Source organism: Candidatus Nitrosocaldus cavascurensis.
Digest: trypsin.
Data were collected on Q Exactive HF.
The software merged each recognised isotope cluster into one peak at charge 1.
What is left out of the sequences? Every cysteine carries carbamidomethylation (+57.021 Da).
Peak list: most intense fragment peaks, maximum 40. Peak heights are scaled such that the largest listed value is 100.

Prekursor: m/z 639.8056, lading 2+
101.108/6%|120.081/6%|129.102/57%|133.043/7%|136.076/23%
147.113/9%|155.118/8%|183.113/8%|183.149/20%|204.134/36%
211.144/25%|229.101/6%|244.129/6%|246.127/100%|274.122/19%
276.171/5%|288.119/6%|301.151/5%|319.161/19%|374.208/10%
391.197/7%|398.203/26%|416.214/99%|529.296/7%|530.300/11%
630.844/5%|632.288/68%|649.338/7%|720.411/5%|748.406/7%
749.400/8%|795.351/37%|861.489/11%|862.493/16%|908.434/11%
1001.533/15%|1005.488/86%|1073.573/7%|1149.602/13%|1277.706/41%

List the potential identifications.
#1 CLPLYPSDEGK [0.95]
#2 CLPLYPSEDGK [0.05]
The order of two neighbouring residues is in doubt.

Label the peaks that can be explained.
147.113 → y1 +K
204.134 → y2 +G
632.288 → y6
795.351 → y7 +Y
908.434 → y8 +L
1005.488 → y9 +P
274.122 → b2 +CL
129.102 → y1-H2O
133.043 → a1
246.127 → a2
183.149 → internal LP-CO
211.144 → internal LP
374.208 → internal PLY
101.108 → imm. K
136.076 → imm. Y

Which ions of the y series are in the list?
y1, y2, y6, y7, y8 and y9.